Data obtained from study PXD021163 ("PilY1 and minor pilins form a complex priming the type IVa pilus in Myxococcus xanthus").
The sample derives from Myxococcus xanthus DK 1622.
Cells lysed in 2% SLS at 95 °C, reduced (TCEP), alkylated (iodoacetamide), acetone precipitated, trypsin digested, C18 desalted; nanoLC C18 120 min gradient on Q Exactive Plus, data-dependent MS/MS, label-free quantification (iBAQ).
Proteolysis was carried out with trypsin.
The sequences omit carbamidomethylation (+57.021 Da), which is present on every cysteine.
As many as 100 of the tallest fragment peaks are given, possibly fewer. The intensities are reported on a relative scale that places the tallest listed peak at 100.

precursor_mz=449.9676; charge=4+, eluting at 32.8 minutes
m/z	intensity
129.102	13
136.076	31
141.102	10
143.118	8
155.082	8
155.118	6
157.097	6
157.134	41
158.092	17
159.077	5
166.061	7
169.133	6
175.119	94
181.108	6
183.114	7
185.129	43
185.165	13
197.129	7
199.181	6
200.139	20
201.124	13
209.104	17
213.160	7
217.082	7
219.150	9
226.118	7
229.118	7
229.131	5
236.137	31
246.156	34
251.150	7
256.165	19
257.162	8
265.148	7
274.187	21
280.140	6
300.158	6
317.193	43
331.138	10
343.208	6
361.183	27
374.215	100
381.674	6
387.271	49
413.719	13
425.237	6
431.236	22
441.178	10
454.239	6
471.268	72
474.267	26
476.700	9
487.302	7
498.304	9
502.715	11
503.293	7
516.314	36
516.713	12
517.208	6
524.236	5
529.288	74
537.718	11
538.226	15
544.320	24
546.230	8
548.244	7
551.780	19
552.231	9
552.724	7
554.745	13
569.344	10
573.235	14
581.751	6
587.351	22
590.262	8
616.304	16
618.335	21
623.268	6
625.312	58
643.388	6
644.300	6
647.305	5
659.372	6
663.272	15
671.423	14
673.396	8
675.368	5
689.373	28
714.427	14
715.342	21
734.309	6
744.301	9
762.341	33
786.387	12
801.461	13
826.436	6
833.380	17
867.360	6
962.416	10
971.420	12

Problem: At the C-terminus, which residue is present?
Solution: R (arginine).

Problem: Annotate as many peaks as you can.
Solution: 175.12 -> y1 +R; 246.16 -> y2 +A; 317.19 -> y3 +A; 374.22 -> y4 +G; 471.27 -> y5 +P; 236.14 -> y5^2+; 618.34 -> y6 +F; 689.37 -> y7 +A; 826.44 -> y8 +H; 413.72 -> y8^2+; 971.42 -> b8; 554.75 -> b9^2+ +H; 590.26 -> b10^2+ +A; 158.09 -> y1-NH3; 229.13 -> y2-NH3; 454.24 -> y5-NH3; 546.23 -> b9-NH3^2+; 581.75 -> b10-NH3^2+; 200.14 -> a2; 226.12 -> internal PGA; 280.14 -> internal AHA; 136.08 -> imm Y

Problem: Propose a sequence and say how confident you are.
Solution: NIHQEDYAHAFPGAAR - 99%
Apparently also in the isolation window: VFREDDAELVR (3+), giving 274.19 -> y2; 387.27 -> y3; 516.31 -> y4; 587.35 -> y5; 762.34 -> b6; 833.38 -> b7; 962.42 -> b8